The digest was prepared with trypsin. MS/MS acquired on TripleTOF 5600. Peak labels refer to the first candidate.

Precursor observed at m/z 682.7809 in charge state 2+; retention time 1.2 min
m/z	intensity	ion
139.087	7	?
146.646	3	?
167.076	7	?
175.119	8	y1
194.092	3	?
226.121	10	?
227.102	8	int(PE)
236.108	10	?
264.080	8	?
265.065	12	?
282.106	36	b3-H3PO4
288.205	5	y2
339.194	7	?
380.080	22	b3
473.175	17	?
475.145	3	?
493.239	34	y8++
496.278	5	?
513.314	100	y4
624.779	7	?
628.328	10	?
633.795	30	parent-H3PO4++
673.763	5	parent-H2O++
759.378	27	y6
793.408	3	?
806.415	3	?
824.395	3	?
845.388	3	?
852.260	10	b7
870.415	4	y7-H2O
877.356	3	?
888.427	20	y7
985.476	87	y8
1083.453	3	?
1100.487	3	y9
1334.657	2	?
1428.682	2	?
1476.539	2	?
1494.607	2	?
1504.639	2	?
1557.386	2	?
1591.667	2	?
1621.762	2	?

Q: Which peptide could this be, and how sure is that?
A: S[Phospho]PDPEMDPQLR, firm

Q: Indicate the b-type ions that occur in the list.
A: b3 and b7.

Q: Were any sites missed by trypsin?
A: None.